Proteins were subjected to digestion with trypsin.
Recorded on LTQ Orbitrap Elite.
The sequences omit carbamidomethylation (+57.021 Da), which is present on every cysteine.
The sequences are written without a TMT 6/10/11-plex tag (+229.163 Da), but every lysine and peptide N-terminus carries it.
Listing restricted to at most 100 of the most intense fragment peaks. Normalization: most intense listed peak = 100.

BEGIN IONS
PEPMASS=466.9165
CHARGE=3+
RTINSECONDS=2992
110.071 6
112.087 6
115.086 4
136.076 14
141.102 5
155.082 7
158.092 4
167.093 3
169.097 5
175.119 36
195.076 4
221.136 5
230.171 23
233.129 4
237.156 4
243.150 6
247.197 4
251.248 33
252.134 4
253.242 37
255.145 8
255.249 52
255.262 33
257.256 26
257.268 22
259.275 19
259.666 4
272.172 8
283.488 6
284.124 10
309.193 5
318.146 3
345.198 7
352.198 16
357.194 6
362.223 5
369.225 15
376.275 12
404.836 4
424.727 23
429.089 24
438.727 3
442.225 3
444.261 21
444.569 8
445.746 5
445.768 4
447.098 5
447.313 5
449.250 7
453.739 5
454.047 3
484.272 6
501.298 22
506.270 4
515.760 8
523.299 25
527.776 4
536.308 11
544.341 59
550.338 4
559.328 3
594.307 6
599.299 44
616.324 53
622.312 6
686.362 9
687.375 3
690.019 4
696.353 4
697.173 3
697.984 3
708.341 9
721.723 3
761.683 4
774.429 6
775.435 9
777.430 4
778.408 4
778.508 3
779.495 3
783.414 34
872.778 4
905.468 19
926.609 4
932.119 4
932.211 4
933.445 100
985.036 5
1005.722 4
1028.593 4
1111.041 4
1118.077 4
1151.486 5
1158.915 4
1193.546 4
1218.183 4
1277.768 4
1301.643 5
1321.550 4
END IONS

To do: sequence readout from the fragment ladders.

Converting the precursor at m/z 466.9165 (3+) to neutral mass gives 1397.728 Da.

Stepping through the y ions from the C-terminus, beginning from water plus a proton (19.018):
y1 175.119: +156.101 = R
y2 272.172: +97.053 = P
y3 369.225: +97.053 = P
y5 523.299: +154.074 = a gap that could be G + P
y6 686.362: +163.063 = Y
y7 783.414: +97.052 = P
The gap from the last y ion to the whole peptide (MH+) is 615.32, which corresponds to a gap, not read here

Beginning at a proton (1.007), read the b ions from the N-terminus:
b1 345.198: +344.191 = D with the terminal +229.16
b2 501.298: +156.100 = R
b3 616.324: +115.026 = D

That gives DRDPY{154.074}PPR; these steps do not settle the rest.

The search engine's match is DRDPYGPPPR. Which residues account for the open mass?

154.074 Da is GP, whose residues add up to 154.074.
Its calculated mass is 1397.725 Da, and the precursor gives 1397.728.

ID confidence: 99%
Peak annotations:
mz,ion
112.087,imm. R-NH3
136.076,imm. Y
158.092,y1-NH3
175.119,y1
230.171,whole tag
252.134,int(GPP)
255.145,y2-NH3
272.172,y2
318.146,int(PYG)
345.198,b1
352.198,y3-NH3
357.194,b4^2
369.225,y3
438.727,b5^2
449.250,y4-NH3
484.272,b2-NH3
501.298,b2
506.270,y5-NH3
515.760,b7^2
523.299,y5
527.776,y9^2
599.299,b3-NH3
616.324,b3
686.362,y6
696.353,b4-NH3
783.414,y7